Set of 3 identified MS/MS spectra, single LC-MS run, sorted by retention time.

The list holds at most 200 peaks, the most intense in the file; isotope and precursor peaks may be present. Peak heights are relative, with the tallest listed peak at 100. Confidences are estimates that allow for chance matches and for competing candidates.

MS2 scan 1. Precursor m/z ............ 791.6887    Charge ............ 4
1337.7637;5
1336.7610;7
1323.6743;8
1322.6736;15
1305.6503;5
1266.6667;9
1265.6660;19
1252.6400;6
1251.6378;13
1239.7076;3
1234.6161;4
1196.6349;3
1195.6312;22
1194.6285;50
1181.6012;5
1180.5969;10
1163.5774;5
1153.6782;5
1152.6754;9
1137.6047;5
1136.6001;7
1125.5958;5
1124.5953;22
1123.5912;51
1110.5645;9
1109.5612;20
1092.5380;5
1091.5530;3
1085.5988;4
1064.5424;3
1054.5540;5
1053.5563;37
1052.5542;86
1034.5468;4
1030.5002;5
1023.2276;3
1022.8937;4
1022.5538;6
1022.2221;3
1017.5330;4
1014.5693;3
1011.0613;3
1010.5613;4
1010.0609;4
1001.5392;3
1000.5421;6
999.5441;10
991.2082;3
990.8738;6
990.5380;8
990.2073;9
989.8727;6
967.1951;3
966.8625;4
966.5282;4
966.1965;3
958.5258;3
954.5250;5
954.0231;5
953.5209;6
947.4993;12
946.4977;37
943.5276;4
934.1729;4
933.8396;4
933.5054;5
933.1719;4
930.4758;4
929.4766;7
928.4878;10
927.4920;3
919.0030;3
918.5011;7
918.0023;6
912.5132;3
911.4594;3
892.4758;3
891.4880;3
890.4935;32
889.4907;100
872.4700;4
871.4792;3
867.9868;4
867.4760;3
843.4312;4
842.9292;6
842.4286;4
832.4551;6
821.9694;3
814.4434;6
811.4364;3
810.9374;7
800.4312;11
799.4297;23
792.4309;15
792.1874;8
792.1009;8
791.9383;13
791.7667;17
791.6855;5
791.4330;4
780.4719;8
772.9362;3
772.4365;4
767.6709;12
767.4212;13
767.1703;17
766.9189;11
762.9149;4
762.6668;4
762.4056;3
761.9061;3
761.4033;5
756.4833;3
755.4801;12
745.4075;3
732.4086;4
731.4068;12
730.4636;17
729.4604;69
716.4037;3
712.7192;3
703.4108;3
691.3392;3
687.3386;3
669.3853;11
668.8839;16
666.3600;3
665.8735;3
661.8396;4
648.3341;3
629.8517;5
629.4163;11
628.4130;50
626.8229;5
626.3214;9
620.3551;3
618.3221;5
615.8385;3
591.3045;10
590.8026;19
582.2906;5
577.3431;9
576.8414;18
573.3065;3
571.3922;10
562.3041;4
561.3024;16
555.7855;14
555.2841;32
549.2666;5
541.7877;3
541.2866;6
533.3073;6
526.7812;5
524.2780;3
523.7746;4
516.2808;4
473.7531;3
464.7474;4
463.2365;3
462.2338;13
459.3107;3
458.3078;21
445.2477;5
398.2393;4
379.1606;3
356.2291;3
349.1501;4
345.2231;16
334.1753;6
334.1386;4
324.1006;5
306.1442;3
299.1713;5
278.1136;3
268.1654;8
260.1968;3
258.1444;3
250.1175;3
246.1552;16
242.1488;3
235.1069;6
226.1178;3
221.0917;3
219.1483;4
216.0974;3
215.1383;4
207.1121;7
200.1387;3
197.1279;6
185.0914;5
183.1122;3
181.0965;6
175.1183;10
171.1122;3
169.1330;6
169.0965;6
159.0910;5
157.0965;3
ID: VPAVC[+57.0215]QYAKKLATLVGTNLHSIPQNALEK
Posterior probability: 0.90
Molecular formula: C141H235N39O41S | Mass error: +1.1 ppm | Explained intensity: 19% | Order not fixed by the main ion series: C5-K9, G16-L19, P23-K29
Annotated peaks: 799.43 y7; 912.51 y8; 999.54 y9; 1136.60 y10; 761.40 y14^2; 810.94 y15^2; 867.48 y16^2; 918.00 y17^2; 953.52 y18^2; 1010.06 y19^2; 716.40 y20^3; 933.17 y25^3; 966.20 y26^3; 989.87 y27^3; 1022.22 y28^3; 766.92 y28^4; 197.13 b2; 268.17 b3; 573.31 b10^2; 629.85 b11^2; 772.44 b14^2; 821.97 b15^2; 1014.57 b19^2; 258.14 y2-18; 169.13 a2; 791.69 parent^4; 761.91 y14^2 iso1; 762.41 y14^2 iso2; 767.17 y28^4 iso1; 767.42 y28^4 iso2; 767.67 y28^4 iso3; 772.94 b14^2 iso1; 791.94 parent^4 iso1; 792.19 parent^4 iso2; 800.43 y7 iso1; 811.44 y15^2 iso1; 918.50 y17^2 iso1; 919.00 y17^2 iso2; 933.51 y25^3 iso1; 933.84 y25^3 iso2; 934.17 y25^3 iso3; 954.02 y18^2 iso1; 954.53 y18^2 iso2; 966.53 y26^3 iso1; 966.86 y26^3 iso2; 967.20 y26^3 iso3; 990.21 y27^3 iso1; 990.54 y27^3 iso2; 990.87 y27^3 iso3; 1000.54 y9 iso1; 1001.54 y9 iso2; 1010.56 y19^2 iso1; 1011.06 y19^2 iso2; 1022.55 y28^3 iso1; 1022.89 y28^3 iso2; 1023.23 y28^3 iso3; 1137.60 y10 iso1
Likely also present: YGIQVGLTNYAAAYC[+57.0215]TGLLVAR/3 at m/z 792.08, with 175.12 y1; 221.09 b2; 246.16 y2; 334.18 b3; 345.22 y3; 458.31 y4; 462.23 b4; 561.30 b5; 571.39 y5; 618.32 b6; 628.41 y6; 729.46 y7; 731.41 b7; 832.46 b8; 889.49 y8; 946.50 b9; 1052.55 y9; 1109.56 b10; 1123.59 y10; 1180.60 b11; 1194.63 y11; 1251.64 b12; 1265.67 y12; 1322.67 b13

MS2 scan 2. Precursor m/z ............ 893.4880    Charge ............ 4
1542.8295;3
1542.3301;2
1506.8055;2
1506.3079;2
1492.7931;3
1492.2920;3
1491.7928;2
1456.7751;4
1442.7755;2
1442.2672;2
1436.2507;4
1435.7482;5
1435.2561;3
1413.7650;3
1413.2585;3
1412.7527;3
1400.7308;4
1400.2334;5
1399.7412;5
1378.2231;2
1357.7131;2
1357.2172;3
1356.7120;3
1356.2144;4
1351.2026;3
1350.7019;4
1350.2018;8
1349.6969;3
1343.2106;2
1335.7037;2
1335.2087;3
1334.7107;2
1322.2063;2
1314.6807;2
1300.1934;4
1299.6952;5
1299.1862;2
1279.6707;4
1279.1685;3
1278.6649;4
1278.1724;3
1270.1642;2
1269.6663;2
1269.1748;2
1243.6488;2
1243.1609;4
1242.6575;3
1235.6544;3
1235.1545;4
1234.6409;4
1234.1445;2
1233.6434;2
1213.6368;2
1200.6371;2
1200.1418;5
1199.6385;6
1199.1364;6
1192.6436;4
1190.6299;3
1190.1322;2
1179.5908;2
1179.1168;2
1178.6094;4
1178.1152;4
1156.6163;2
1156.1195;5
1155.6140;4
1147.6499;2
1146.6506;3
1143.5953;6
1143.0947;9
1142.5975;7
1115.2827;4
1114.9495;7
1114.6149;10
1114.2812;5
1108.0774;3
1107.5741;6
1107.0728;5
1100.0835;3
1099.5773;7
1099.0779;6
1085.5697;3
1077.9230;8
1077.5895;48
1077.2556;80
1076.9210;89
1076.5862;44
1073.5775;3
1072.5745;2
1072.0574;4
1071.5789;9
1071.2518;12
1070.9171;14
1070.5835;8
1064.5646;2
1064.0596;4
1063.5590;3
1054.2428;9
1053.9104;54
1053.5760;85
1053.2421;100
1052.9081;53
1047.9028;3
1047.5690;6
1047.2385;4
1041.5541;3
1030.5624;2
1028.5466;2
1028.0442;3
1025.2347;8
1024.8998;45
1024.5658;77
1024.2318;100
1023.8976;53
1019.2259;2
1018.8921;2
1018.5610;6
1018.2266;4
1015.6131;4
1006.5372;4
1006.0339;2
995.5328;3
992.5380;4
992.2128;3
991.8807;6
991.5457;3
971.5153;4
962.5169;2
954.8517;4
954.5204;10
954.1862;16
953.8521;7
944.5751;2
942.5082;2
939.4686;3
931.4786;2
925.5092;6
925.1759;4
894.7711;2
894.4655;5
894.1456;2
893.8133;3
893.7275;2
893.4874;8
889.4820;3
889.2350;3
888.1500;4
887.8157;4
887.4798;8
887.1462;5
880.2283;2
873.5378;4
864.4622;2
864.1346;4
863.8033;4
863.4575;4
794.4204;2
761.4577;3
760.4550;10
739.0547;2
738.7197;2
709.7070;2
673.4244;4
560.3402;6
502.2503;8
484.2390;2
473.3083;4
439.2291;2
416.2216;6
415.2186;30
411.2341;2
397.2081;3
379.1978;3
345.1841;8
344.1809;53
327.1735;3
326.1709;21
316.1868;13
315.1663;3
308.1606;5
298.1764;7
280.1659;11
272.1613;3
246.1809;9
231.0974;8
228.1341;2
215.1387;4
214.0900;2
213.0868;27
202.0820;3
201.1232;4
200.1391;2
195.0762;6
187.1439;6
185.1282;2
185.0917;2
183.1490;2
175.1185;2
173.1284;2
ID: [+42.0106]-STLASPLSIAGTRQSGASVRTQNVMAALSISNIVK
Posterior probability: 0.99
Molecular formula: C151H264N46O51S | Mass error: +0.8 ppm | Explained intensity: 73% | Order not fixed by the main ion series: S1-T2, S8-I9, A10-Q14, S15-V24, N32-I33, V34-K35
Annotated peaks: 246.18 y2; 473.31 y4; 560.34 y5; 673.42 y6; 760.46 y7; 873.54 y8; 944.58 y9; 1015.61 y10; 1146.65 y11; 1073.58 y21^2; 887.15 y26^3; 953.85 y28^3; 991.55 y29^3; 1023.90 y30^3; 1052.91 y31^3; 1076.59 y32^3; 1114.28 y33^3; 231.10 b2; 344.18 b3; 415.22 b4; 502.25 b5; 1349.70 b27^2; 1506.31 b30^2; 272.16 y5-17^2; 213.09 b2-18; 326.17 b3-18; 397.21 b4-18; 484.24 b5-18; 316.19 a3; 889.24 parent-17^4; 893.49 parent^4; 173.13 int(LS-28); 185.09 int(SP); 185.13 int(LA); 187.14 int(TL-28); 200.14 int(NI-28); 201.12 int(LS); 202.08 int(SN); 215.14 int(TL); 228.13 int(NI); 280.17 int(SPL-18); 298.18 int(SPL); 315.17 int(ISN); 214.09 b2-18 iso1; 327.17 b3-18 iso1; 345.18 b3 iso1; 416.22 b4 iso1; 761.46 y7 iso1; 887.48 y26^3 iso1; 887.82 y26^3 iso2; 888.15 y26^3 iso3; 889.48 parent-17^4 iso1; 954.19 y28^3 iso1; 954.52 y28^3 iso2; 954.85 y28^3 iso3; 991.88 y29^3 iso1; 992.21 y29^3 iso2; 1024.23 y30^3 iso1; 1024.57 y30^3 iso2; 1024.90 y30^3 iso3; 1053.24 y31^3 iso1; 1053.58 y31^3 iso2; 1053.91 y31^3 iso3; 1076.92 y32^3 iso1; 1077.26 y32^3 iso2; 1077.59 y32^3 iso3; 1114.61 y33^3 iso1; 1114.95 y33^3 iso2; 1115.28 y33^3 iso3; 1147.65 y11 iso1; 1350.20 b27^2 iso1; 1350.70 b27^2 iso2; 1351.20 b27^2 iso3; 1506.81 b30^2 iso1

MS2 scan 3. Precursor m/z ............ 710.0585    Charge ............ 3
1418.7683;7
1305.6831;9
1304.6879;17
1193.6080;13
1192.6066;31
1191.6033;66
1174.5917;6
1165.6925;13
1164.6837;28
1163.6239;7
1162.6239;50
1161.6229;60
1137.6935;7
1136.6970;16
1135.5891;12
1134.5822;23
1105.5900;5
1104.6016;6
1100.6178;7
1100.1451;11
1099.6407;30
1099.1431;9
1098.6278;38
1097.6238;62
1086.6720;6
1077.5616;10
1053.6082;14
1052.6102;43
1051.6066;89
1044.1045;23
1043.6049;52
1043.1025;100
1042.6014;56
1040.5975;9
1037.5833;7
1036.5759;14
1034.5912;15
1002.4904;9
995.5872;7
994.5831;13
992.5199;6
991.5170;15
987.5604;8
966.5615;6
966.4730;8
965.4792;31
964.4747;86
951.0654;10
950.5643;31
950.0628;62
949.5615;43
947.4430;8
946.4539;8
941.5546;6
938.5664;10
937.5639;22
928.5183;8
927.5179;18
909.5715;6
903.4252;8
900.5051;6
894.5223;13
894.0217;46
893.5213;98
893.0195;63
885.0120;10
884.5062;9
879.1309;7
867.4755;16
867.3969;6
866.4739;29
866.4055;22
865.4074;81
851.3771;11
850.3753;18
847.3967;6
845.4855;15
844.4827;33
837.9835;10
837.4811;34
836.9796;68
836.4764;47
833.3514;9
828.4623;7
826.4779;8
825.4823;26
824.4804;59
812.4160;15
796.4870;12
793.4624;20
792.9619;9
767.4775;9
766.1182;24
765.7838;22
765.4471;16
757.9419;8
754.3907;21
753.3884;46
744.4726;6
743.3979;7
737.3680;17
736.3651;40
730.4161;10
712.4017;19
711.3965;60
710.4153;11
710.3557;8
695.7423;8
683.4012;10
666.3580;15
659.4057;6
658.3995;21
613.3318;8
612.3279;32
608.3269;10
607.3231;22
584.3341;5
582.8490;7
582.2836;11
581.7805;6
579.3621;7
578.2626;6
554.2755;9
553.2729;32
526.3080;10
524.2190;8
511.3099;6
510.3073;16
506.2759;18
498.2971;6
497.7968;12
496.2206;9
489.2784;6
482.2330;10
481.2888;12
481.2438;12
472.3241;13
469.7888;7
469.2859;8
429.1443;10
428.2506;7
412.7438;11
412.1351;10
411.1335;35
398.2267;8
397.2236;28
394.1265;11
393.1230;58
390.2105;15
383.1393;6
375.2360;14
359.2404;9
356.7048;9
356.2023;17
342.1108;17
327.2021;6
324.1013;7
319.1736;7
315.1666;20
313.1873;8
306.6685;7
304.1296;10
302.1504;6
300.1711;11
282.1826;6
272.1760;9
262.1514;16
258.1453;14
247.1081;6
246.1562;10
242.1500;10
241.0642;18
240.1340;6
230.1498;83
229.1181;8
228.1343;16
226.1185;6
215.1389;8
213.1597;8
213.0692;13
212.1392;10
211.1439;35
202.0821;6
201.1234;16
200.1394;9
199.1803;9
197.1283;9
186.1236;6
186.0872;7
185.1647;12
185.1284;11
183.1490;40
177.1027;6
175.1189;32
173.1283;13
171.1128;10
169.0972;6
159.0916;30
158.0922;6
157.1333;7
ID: RVPQMVLLGGIVEETMLSR
Posterior probability: 0.99
Molecular formula: C92H162N26O27S2 | Mass error: -0.3 ppm | Explained intensity: 30% | Order not fixed by the main ion series: R1-Q4
Annotated peaks: 175.12 y1; 262.15 y2; 375.24 y3; 506.28 y4; 607.32 y5; 736.37 y6; 865.41 y7; 964.47 y8; 1077.56 y9; 1134.58 y10; 1191.60 y11; 1304.69 y12; 481.29 b4; 612.33 b5; 306.67 b5^2; 356.20 b6^2; 824.48 b7; 412.74 b7^2; 937.56 b8; 469.29 b8^2; 994.58 b9; 497.80 b9^2; 1051.61 b10; 526.31 b10^2; 1164.68 b11; 582.85 b11^2; 158.09 y1-17; 847.40 y7-18; 947.44 y8-17; 489.28 b9-17^2; 584.33 a5; 796.49 a7; 909.57 a8; 1136.70 a11; 228.13 int(LGG); 327.20 int(GGIV); 356.70 b6^2 iso1; 469.79 b8^2 iso1; 498.30 b9^2 iso1; 608.33 y5 iso1; 613.33 b5 iso1; 737.37 y6 iso1; 825.48 b7 iso1; 866.41 y7 iso1; 938.57 b8 iso1; 965.48 y8 iso1; 995.59 b9 iso1; 1052.61 b10 iso1; 1053.61 b10 iso2; 1135.59 y10 iso1; 1137.69 a11 iso1; 1165.69 b11 iso1; 1192.61 y11 iso1; 1193.61 y11 iso2; 1305.68 y12 iso1

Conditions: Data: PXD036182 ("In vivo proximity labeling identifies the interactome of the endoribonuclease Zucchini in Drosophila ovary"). Species: Drosophila melanogaster. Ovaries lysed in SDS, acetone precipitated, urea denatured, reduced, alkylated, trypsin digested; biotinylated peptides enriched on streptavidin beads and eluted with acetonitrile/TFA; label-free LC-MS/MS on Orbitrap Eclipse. Experimental condition: material: ovary; genotype: transgenic Zucchini-TurboID; treatment: bait: Zucchini-TurboID; extract: streptavidin-enriched biotinylated peptides. Proteins were subjected to digestion with trypsin. The mass spectrometer used was Orbitrap Eclipse, with HCD as the fragmentation method.